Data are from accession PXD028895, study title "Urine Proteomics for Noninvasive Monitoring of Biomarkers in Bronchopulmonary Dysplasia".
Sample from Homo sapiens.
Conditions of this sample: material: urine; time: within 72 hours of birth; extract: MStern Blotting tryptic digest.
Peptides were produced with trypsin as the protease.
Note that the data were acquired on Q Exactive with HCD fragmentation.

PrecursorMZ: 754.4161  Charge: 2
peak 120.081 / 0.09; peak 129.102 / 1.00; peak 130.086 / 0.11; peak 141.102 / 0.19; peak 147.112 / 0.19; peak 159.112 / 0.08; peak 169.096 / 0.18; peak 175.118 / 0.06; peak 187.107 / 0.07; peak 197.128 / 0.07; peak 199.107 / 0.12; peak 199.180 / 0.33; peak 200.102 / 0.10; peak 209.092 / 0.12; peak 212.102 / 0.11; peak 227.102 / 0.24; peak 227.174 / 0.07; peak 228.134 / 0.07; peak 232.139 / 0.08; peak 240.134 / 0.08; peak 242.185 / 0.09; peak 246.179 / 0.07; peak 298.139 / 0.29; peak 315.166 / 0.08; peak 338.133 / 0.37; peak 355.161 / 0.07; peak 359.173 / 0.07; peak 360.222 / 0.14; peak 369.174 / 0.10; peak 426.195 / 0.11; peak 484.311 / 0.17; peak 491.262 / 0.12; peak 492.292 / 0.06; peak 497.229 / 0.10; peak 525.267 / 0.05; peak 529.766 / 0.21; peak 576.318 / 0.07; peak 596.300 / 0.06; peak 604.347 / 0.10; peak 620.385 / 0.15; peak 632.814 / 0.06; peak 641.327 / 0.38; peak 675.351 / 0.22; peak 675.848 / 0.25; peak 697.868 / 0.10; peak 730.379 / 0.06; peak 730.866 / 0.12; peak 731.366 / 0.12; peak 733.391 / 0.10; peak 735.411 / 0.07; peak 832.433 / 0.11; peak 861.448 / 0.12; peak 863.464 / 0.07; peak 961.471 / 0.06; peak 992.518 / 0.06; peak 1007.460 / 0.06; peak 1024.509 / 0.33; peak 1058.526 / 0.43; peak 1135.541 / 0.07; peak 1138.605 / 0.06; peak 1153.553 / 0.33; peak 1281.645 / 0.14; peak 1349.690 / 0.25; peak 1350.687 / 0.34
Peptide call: LLKEYQELMNVK [99%]
Modified residues: none
Chemical formula: C68H114N16O20S
Theoretical neutral mass: 1506.8116 Da
Bonds covered: 11 of 11
Order not shown by the fragments: none
Peak annotations:
- y_1-H2O, 129.102
- y_1-NH3, 130.086
- y_1, 147.112
- a_2, 199.180
- b_2, 227.174
- y_2, 246.179
- int(LMN), 359.173
- y_3, 360.222
- b_4, 484.311
- y_4, 491.262
- y_5, 604.347
- y_10-NH3^2, 632.814
- y_10^2, 641.327
- y_11^2, 697.868
- y_6, 733.391
- y_7, 861.448
- y_8, 1024.509
- y_9-H2O, 1135.541
- y_9, 1153.553
- y_10, 1281.645